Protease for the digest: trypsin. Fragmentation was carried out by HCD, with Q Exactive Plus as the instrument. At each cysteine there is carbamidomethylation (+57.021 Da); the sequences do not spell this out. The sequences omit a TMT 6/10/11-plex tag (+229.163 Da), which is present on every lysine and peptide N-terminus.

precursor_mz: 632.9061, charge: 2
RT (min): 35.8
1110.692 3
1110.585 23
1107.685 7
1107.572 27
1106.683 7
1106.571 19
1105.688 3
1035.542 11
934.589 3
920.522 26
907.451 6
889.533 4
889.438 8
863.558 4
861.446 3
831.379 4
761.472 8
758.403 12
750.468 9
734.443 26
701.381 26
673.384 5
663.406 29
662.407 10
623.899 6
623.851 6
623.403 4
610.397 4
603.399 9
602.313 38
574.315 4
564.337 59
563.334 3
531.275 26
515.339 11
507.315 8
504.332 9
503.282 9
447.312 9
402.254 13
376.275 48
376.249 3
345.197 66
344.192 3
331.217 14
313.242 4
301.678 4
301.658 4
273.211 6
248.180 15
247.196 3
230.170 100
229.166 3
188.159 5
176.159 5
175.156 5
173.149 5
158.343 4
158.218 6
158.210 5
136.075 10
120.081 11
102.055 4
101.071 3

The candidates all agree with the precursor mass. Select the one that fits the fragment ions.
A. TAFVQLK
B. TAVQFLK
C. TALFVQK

TALFVQK, labeled C. b and y ions matched: 6 for A, 6 for B and 12 for C.

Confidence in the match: high
Ion assignments: 101.071 imm. Q, 120.081 imm. F, 230.170 intact tag, 331.217 b(1), 376.275 y(1), 402.254 b(2), 504.332 y(2), 515.339 b(3), 603.399 y(3), 623.899 parent-H2O++, 662.407 b(4), 750.468 y(4), 761.472 b(5), 863.558 y(5), 889.533 b(6), 934.589 y(6)
Another precursor seems to contribute: DWAVGMK (2+, m/z 632.86): 507.315 y(2), 531.275 b(2), 564.337 y(3), 602.313 b(3), 663.406 y(4), 701.381 b(4), 734.443 y(5), 758.403 b(5), 889.438 b(6), 920.522 y(6)